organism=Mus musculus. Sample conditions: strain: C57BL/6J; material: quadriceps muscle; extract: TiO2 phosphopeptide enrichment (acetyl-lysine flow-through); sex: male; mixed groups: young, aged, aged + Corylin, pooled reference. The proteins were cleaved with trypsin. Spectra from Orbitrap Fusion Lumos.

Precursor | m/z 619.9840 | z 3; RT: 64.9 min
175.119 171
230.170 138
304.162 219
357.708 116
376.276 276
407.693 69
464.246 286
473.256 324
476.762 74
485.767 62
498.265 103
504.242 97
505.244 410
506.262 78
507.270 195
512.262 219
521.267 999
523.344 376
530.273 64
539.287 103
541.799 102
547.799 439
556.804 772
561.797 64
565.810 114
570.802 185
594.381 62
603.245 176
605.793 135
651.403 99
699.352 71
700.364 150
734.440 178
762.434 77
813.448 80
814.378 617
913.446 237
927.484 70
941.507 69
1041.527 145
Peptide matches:
1) [+229.1629]-GADPEDVIT[+79.9663]GAFK[+229.1629] (0.99)
Calculated monoisotopic mass: 1856.9327 Da; Precursor error: -1.4 ppm; Matched intensity: 33%; Bonds covered: 8 of 12; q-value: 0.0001; Precursor neutral mass: 1856.930 Da; Residues the ladder does not order: G1-D3, P4-E5, I8-T9
Fragment ions: 376.276 (y1); 523.344 (y2); 594.381 (y3); 651.403 (y4); 473.256 (b3); 699.352 (b5); 814.378 (b6); 913.446 (b7); 734.440 (y5-H3PO4); 927.484 (y6-H2O); 464.246 (y6-H2O^2); 230.170 (tag ion)